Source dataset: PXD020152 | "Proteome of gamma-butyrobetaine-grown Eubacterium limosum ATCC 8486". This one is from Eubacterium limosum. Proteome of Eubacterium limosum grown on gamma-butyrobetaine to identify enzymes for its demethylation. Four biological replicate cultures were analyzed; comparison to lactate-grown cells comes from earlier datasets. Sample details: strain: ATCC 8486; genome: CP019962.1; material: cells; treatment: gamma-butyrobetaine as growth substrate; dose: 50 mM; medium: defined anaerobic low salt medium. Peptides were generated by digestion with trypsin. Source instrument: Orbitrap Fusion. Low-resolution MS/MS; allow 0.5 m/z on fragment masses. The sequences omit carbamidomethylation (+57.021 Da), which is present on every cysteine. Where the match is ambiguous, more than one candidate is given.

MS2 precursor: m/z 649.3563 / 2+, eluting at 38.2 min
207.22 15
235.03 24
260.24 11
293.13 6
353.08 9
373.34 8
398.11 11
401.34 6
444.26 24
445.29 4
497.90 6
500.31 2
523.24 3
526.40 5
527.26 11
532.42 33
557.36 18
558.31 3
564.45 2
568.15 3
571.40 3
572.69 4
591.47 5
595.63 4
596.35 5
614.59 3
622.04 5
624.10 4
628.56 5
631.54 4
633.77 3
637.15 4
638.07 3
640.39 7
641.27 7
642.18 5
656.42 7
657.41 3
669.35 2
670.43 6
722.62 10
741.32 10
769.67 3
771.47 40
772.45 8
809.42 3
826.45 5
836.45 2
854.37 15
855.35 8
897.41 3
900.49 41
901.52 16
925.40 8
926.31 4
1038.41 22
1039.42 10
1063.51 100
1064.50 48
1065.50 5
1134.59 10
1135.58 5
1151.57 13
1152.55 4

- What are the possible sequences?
  YAYEDVLALLK
ID confidence: high
Lower-ranked matches: none

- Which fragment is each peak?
  207.22 a2
235.03 b2
260.24 y2
373.34 y3
398.11 b3
444.26 y4
445.29 y4 isotope
527.26 b4
532.42 y9++
557.36 y5
558.31 y5 isotope
624.10 b5-H2O
640.39 precursor-H2O++
642.18 b5
656.42 y6
657.41 y6 isotope
741.32 b6
771.47 y7
772.45 y7 isotope
836.45 b7-H2O
854.37 b7
855.35 b7 isotope
897.41 a8
900.49 y8
901.52 y8 isotope
925.40 b8
926.31 b8 isotope
1038.41 b9
1039.42 b9 isotope
1063.51 y9
1064.50 y9 isotope
1134.59 y10
1135.58 y10 isotope
1151.57 b10
1152.55 b10 isotope

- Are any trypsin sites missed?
  None were missed.

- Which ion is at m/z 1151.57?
  m/z 1151.57 is identified as b10, representing the first 10 residues (YAYEDVLALL), charge 1+.

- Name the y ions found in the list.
  y2, y3, y4, y5, y6, y7, y8, y9 and y10.